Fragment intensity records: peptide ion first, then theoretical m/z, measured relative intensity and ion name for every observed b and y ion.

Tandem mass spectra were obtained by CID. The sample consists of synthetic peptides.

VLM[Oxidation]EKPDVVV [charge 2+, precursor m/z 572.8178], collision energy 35
213.160   6% [b2]
217.155   6% [y2]
309.170   1% [b5(2+)]
316.223   1% [y3]
360.195   4% [b3]
393.224   1% [y7(2+)]
415.210   11% [b7(2+)]
431.250   1% [y4]
464.744   16% [b8(2+)]
466.742   10% [y8(2+)]
489.238   4% [b4]
514.278   100% [b9(2+)]
523.284   6% [y9(2+)]
528.303   5% [y5]
617.333   6% [b5]
656.398   2% [y6]
714.385   1% [b6]
785.440   5% [y7]
829.412   2% [b7]
928.481   32% [b8]
932.476   13% [y8]
1027.549   12% [b9]
1045.560   1% [y9]

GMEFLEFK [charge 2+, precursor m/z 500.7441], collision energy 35
147.113   1% [y1]
189.069   25% [b2]
268.658   1% [y4(2+)]
294.181   22% [y2]
318.112   15% [b3]
342.192   1% [y5(2+)]
406.713   9% [y6(2+)]
423.224   24% [y3]
465.180   8% [b4]
472.233   4% [y7(2+)]
536.308   16% [y4]
578.264   16% [b5]
683.376   52% [y5]
707.307   16% [b6]
812.419   100% [y6]
854.375   8% [b7]

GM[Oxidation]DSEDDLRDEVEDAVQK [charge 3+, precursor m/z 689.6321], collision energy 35
187.624   1% [y3(2+)]
205.064   2% [b2]
223.142   1% [y4(2+)]
275.171   1% [y2]
280.656   1% [y5(2+)]
320.091   3% [b3]
345.177   1% [y6(2+)]
374.240   1% [y3]
394.711   1% [y7(2+)]
407.123   2% [b4]
445.277   6% [y4]
459.232   1% [y8(2+)]
516.746   1% [y9(2+)]
518.206   3% [b9(2+)]
536.166   1% [b5]
560.304   6% [y5]
575.719   1% [b10(2+)]
594.796   7% [y10(2+)]
640.241   9% [b11(2+)]
651.193   28% [b6]
651.338   28% [y11(2+)]
689.346   1% [y6]
689.775   1% [b12(2+)]
708.852   8% [y12(2+)]
754.296   2% [b13(2+)]
766.220   22% [b7]
766.365   22% [y13(2+)]
788.415   8% [y7]
811.810   3% [b14(2+)]
830.887   17% [y14(2+)]
847.328   1% [b15(2+)]
874.403   29% [y15(2+)]
879.304   2% [b8]
896.863   1% [b16(2+)]
917.457   1% [y8]
931.916   100% [y16(2+)]
960.892   1% [b17(2+)]
1005.434   1% [y17(2+)]
1032.484   3% [y9]
1035.405   1% [b9]
1150.432   1% [b10]
1188.585   1% [y10]
1279.474   1% [b11]
1378.543   1% [b12]
1531.724   1% [y13]

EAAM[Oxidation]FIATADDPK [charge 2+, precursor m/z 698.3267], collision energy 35
201.087   1% [b2]
244.166   19% [y2]
272.124   1% [b3]
359.174   5% [y7(2+)]
359.193   5% [y3]
419.159   4% [b4]
474.219   9% [y4]
489.251   1% [y9(2+)]
545.257   23% [y5]
562.768   10% [y10(2+)]
566.228   6% [b5]
598.287   21% [y11(2+)]
646.304   42% [y6]
679.312   15% [b6]
717.341   100% [y7]
750.349   7% [b7]
830.425   43% [y8]
851.397   3% [b8]
922.434   3% [b9]
977.494   40% [y9]
1037.461   4% [b10]
1124.529   6% [y10]
1152.488   14% [b11]
1195.566   3% [y11]
1249.541   1% [b12]
1266.604   1% [y12]

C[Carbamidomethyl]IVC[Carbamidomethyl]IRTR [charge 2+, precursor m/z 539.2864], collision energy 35
175.119   40% [y1]
273.180   6% [y4(2+)]
274.122   100% [b2]
276.167   74% [y2]
353.195   21% [y5(2+)]
373.190   62% [b3]
402.729   45% [y6(2+)]
432.268   23% [y3]
452.231   7% [b7(2+)]
459.271   18% [y7(2+)]
533.221   20% [b4]
545.352   12% [y4]
646.305   13% [b5]
705.382   47% [y5]
802.406   48% [b6]
804.451   64% [y6]
903.454   47% [b7]
917.535   1% [y7]